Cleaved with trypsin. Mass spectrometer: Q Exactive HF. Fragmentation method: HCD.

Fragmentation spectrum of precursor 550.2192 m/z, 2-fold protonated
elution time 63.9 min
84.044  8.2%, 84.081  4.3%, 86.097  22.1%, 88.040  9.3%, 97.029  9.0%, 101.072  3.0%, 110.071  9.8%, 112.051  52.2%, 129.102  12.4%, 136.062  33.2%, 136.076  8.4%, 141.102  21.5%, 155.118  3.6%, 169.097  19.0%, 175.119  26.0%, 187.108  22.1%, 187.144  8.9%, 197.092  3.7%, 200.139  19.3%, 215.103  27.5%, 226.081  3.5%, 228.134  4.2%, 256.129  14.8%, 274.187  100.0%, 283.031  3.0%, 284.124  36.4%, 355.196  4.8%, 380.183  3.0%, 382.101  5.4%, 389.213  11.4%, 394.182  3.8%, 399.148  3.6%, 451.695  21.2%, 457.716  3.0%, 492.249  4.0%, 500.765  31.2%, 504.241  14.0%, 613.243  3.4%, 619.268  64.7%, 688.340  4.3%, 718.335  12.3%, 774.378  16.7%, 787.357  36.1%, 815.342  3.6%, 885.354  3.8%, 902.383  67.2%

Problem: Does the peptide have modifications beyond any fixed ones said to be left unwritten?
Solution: Modified: yes (phosphorylation on S3).

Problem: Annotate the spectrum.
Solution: 175.119 y1 | 274.187 y2 | 389.213 y3 | 504.241 y4 | 619.268 y5 | 718.335 y6 | 215.103 b2 | 382.101 b3 | 787.357 y7-H3PO4 | 394.182 y7-H3PO4++ | 902.383 y8-H3PO4 | 451.695 y8-H3PO4++ | 197.092 b2-H2O | 284.124 b3-H3PO4 | 613.243 b6-H3PO4 | 187.108 a2 | 283.031 DS(ph) internal | 88.040 Imm-D

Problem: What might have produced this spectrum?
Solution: VDS(ph)VDDDVR (confidence 0.99)

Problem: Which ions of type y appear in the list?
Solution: y1, y2, y3, y4, y5 and y6.

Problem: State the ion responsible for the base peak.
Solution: For m/z 274.187, the assignment is y2: the last 2 residues (VR), charge 1+.

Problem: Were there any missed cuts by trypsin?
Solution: No missed sites.

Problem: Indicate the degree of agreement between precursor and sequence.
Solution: The computed m/z is 550.2188; the error is therefore +0.7 ppm.